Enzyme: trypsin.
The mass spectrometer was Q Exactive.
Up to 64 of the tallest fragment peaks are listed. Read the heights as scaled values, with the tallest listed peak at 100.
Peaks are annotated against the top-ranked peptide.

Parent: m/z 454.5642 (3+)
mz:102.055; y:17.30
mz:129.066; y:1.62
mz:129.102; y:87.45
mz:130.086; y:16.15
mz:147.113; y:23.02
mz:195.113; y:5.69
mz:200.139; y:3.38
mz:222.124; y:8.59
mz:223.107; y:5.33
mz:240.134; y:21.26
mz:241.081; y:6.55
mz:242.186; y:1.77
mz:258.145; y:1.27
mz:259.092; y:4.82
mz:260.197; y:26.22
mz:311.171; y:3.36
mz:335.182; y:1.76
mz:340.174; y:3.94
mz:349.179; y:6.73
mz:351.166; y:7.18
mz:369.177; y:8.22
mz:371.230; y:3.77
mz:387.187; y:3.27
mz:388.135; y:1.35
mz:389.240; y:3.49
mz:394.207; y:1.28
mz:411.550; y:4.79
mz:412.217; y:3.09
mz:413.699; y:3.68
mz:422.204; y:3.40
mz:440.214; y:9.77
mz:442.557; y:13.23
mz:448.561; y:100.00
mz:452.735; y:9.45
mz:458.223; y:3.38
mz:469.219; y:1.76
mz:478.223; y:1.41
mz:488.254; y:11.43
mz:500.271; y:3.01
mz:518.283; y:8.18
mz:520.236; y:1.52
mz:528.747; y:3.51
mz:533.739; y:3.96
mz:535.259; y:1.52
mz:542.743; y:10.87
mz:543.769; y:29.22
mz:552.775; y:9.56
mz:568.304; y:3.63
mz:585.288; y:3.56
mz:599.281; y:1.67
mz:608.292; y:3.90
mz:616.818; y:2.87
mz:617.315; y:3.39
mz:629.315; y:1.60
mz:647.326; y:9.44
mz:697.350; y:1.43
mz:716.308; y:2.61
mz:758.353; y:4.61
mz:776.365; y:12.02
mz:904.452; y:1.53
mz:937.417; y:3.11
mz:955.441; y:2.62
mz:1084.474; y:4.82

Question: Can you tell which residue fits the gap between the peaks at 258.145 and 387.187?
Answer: The difference is 129.042, which corresponds to glutamate (E), residue mass 129.043.

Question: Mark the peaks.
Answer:
y1: 147.113
y2: 260.197
y3: 389.240
y4: 518.283
y5: 647.326
y6: 776.365
y7 2+: 452.735
y8 2+: 488.254
y9 2+: 552.775
y10 2+: 616.818
y10 3+: 411.550
b2: 258.145
b3: 387.187
b4: 458.223
b10 2+: 608.292
y1-H2O: 129.102
y1-NH3: 130.086
y2-H2O: 242.186
y3-H2O: 371.230
y4-H2O: 500.271
y5-H2O: 629.315
y6-H2O: 758.353
y9-H2O 2+: 543.769
b2-H2O: 240.134
b3-H2O: 369.177
b4-H2O: 440.214
b5-H2O: 568.304
b6-H2O: 697.350
b6-H2O 2+: 349.179
b7-H2O 2+: 413.699
b8-H2O: 955.441
b8-H2O 2+: 478.223
b9-H2O: 1084.474
b9-H2O 2+: 542.743
b10-H2O 2+: 599.281
a1: 102.055
precursor-H2O 3+: 448.561
int AK: 200.139
int EE-H2O: 241.081
int EE: 259.092
int EEE: 388.135
y10 2+ isotope: 617.315

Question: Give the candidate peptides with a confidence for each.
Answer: EKEAKEEEELK [near certain]